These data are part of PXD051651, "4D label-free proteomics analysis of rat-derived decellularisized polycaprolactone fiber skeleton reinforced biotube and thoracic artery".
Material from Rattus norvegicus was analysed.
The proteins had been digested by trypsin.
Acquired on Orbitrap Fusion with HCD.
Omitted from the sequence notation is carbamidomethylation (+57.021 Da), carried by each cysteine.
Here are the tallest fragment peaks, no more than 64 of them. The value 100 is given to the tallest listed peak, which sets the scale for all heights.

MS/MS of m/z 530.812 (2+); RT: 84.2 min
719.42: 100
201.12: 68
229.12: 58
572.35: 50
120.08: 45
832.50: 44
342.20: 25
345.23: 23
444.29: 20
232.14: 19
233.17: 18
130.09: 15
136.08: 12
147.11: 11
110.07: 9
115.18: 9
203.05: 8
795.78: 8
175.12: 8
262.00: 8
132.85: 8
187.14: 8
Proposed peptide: DLLFQVLGR [0.99]
Chemical formula: C49H81N13O13; Share of listed intensity explained: 80%; Bonds covered: 7 of 8; Protein: Phenylalanine--tRNA ligase beta subunit (Farsb, Q68FT7); Location: 9-17; Species: Rattus norvegicus; Measured neutral mass: 1059.609 Da
Annotated peaks: 719.42 y6, 201.12 a2, 229.12 b2, 572.35 y5, 120.08 F immonium, 832.50 y7, 342.20 b3, 345.23 y3, 444.29 y4, 232.14 y2, 175.12 y1